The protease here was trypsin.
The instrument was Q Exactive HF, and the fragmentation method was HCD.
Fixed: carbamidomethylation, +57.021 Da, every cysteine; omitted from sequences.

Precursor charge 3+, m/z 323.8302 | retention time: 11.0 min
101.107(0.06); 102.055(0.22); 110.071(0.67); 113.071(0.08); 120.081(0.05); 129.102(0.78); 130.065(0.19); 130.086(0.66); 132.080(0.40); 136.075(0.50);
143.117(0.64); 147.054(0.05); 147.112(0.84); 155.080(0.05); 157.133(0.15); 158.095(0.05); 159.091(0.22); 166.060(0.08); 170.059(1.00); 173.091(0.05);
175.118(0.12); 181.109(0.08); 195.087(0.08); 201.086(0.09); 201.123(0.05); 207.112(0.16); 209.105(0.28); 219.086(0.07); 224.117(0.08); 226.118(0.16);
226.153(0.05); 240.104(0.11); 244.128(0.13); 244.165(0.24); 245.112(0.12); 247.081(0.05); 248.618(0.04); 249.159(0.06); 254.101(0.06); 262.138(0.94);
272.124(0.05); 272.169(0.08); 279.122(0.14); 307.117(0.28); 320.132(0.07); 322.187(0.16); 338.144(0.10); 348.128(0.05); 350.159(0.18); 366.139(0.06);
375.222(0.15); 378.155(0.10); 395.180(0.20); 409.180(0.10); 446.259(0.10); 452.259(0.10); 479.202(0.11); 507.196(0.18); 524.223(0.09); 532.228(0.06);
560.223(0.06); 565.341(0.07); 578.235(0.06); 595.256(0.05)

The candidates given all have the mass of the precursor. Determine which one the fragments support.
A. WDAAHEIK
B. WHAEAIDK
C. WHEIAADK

Answer: B
Matching b and y ions: 1 for A, 7 for B and 2 for C.

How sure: firm, 99%
Marked peaks:
K immonium 101.107
E immonium 102.055
H immonium 110.071
y1-H2O 129.102
y1-NH3 130.086
y1 147.112
W immonium 159.091
y2-H2O 244.128
y2-NH3 245.112
y2 262.138
internal AEA 272.124
internal HAE-H2O 320.132
internal HAE 338.144
y3 375.222
b3 395.180
internal HAEA 409.180
y4 446.259
b4 524.223
b5 595.256